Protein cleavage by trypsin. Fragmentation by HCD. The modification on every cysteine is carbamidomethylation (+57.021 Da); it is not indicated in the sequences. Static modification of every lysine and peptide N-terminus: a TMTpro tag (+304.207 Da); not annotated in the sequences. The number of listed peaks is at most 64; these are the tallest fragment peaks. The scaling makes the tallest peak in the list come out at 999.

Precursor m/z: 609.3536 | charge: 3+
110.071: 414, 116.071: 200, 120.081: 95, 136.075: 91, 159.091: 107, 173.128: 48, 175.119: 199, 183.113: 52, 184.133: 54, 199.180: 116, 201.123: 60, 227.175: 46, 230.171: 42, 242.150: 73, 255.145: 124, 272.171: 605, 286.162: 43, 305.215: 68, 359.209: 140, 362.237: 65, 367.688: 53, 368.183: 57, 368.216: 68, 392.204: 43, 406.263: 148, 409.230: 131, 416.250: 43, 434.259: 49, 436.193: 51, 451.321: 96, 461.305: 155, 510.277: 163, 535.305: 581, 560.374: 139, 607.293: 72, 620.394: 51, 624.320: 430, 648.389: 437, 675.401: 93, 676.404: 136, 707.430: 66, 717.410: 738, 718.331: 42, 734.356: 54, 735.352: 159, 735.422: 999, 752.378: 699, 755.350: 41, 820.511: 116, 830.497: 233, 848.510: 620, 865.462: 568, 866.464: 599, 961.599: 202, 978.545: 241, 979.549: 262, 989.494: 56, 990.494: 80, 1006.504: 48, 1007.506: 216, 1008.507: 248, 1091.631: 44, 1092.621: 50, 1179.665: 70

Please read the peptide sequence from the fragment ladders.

From precursor m/z 609.3536 and charge 3+, the neutral mass comes to 1825.039 Da.

The y-ion series, read from the C-terminus, with a start of 19.018 (water plus a proton):
y1 175.119: +156.101 = R
y2 272.171: +97.052 = P
y3 409.230: +137.059 = H
y4 510.277: +101.047 = T
y5 624.320: +114.043 = N
y6 752.378: +128.058 = Q
y7 865.462: +113.084 = L/I
y8 978.545: +113.083 = L/I
y9 1091.631: +113.086 = L/I
From the end of the y ladder to the whole peptide (MH+): 734.42 = a stretch that the mass alone does not identify

b series, reading in from the N-terminus, initial value a proton (1.007):
b1 406.263: +405.256 = T with the terminal +304.21
b2 535.305: +129.042 = E
b3 648.389: +113.084 = L/I
b4 735.422: +87.033 = S
b5 848.510: +113.088 = L/I
b6 961.599: +113.089 = L/I

TELSLLLQNTHPR matches; calculated mass 1825.038 Da. The masses do not tell L from I, so that choice is not read from the ladders.

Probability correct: 0.99
Fragment assignments: 110.071 imm. H; 173.128 internal LS-CO; 175.119 y1+; 183.113 internal LS-H2O; 199.180 internal LL-CO; 201.123 internal LS; 227.175 internal LL; 242.150 internal LQ; 255.145 y2-NH3+; 272.171 y2+; 305.215 whole tag; 367.688 y6-H2O++; 368.183 y6-NH3++; 392.204 y3-NH3+; 406.263 b1+; 409.230 y3+; 510.277 y4+; 535.305 b2+; 607.293 y5-NH3+; 620.394 a3+; 624.320 y5+; 648.389 b3+; 707.430 a4+; 717.410 b4-H2O+; 735.352 y6-NH3+; 735.422 b4+; 752.378 y6+; 820.511 a5+; 830.497 b5-H2O+; 848.510 b5+; 865.462 y7+; 866.464 y7+ M+1; 961.599 b6+; 978.545 y8+; 979.549 y8+ M+1; 1091.631 y9+